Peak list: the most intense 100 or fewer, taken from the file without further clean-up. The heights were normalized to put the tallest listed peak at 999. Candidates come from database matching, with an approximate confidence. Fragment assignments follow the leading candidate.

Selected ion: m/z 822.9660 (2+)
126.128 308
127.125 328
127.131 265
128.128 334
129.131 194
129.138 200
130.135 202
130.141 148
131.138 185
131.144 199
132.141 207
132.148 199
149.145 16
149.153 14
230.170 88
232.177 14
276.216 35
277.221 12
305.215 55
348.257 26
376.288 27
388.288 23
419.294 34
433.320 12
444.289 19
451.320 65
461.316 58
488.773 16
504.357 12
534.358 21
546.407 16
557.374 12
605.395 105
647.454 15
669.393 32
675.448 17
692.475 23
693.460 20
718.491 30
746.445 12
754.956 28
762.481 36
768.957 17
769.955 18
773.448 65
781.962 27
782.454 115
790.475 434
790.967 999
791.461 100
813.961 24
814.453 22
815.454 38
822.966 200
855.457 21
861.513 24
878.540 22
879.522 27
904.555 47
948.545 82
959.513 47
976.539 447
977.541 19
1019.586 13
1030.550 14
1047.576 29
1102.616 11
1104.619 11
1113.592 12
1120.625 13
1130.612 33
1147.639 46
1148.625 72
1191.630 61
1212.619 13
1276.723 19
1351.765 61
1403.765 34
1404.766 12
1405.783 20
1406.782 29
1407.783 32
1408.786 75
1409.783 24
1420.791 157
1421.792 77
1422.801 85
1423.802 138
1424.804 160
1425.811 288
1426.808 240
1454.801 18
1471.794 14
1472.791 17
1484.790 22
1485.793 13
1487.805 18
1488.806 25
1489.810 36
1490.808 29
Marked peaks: 451.320 [y(1)] | 669.393 [y(3)] | 855.457 [y(5)] | 461.316 [b(1)] | 675.448 [b(3)] | 790.475 [b(4)] | 861.513 [b(5)] | 976.539 [b(6)] | 488.773 [b(6)^2] | 1047.576 [b(7)] | 534.358 [y(2)-64] | 605.395 [y(3)-64] | 791.461 [y(5)-64] | 1120.625 [y(8)-64] | 557.374 [b(2)-17] | 773.448 [b(4)-17] | 959.513 [b(6)-17] | 1030.550 [b(7)-17] | 1130.612 [b(8)-64] | 433.320 [a(1)] | 546.407 [a(2)] | 647.454 [a(3)] | 762.481 [a(4)] | 948.545 [a(6)] | 1019.586 [a(7)] | 790.967 [precursor-64^2] | 813.961 [precursor-18^2] | 814.453 [precursor-17^2] | 822.966 [precursor^2] | 305.215 [cleaved tag] | 126.128 [tag reporter] | 127.125 [tag reporter] | 127.131 [tag reporter] | 128.128 [tag reporter] | 129.131 [tag reporter] | 129.138 [tag reporter] | 130.135 [tag reporter] | 130.141 [tag reporter] | 131.138 [tag reporter] | 131.144 [tag reporter] | 132.141 [tag reporter] | 132.148 [tag reporter] | 977.541 [b(6) 13C]
Candidate: (+304.21)-RLTDADAM(+15.99)K(+304.21) (0.99)
Modifications: a TMTpro tag on the N-terminus, oxidation on M8 and a TMTpro tag on K9 | Theoretical neutral mass: 1643.9162 Da | Error: +0.8 ppm | Explained intensity: 69% | Backbone bonds with an ion: 7 of 8 | Protein's organism: Mus musculus | Measured neutral mass: 1643.917 Da | Stretches of unproven order: L2-T3

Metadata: Species of origin: Mus musculus. Experimental condition: material: heart. Peptides were produced with trypsin as the protease. MS instrument: Orbitrap Fusion Lumos | fragmentation: HCD.